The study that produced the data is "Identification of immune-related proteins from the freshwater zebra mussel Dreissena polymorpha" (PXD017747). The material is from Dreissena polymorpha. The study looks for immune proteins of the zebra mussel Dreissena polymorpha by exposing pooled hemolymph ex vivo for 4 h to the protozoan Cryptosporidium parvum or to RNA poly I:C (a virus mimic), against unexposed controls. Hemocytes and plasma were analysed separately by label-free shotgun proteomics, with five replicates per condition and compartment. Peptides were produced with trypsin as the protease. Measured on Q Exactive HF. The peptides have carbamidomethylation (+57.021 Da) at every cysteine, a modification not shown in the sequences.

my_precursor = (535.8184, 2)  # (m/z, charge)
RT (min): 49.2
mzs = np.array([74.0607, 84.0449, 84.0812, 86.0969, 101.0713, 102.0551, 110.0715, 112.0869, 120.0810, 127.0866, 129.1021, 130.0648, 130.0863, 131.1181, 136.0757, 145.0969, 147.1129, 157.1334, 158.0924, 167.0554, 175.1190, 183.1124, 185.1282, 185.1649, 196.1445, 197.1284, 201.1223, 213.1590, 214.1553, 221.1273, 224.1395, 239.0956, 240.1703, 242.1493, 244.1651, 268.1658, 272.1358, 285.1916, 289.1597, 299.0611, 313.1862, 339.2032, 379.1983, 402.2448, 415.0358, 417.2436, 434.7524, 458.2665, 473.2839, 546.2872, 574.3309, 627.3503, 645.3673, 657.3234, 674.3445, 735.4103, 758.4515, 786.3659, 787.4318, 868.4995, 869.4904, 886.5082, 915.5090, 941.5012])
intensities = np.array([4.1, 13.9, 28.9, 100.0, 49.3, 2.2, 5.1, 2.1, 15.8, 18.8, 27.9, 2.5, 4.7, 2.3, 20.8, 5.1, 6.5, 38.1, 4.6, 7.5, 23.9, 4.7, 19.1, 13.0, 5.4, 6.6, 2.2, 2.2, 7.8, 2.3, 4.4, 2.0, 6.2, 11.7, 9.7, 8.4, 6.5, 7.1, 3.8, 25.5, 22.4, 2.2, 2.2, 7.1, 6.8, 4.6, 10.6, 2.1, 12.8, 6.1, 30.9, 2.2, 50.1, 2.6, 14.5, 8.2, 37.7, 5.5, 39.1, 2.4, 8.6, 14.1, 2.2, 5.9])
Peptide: ALQLATAINR
Posterior probability: 99%
Calculated mass: 1069.6244 Da; Bonds covered: 8 of 9; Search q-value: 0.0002; From protein: N-alpha-acetyltransferase 15, NatA auxiliary subunit (DPMN_159697, A0A9D4IN35); Position in protein: 651-660; Organism: Dreissena polymorpha; Precursor neutral mass: 1069.622 Da; Stretches of unproven order: A1-L2
Peaks accounted for: {"175.1190": "y1 +R", "289.1597": "y2 +N", "402.2448": "y3 +I", "473.2839": "y4 +A", "574.3309": "y5 +T", "645.3673": "y6 +A", "758.4515": "y7 +L", "886.5082": "y8 +Q", "185.1282": "b2 +AL", "313.1862": "b3 +Q", "158.0924": "y1-NH3", "272.1358": "y2-NH3", "627.3503": "y6-H2O", "868.4995": "y8-H2O", "869.4904": "y8-NH3", "434.7524": "y8-H2O²⁺", "157.1334": "a2", "285.1916": "a3", "214.1553": "int LQ-CO", "242.1493": "int LQ", "74.0607": "Imm-T", "84.0449": "Imm-Q-NH3", "86.0969": "Imm-L/I", "101.0713": "Imm-Q", "112.0869": "Imm-R-NH3"}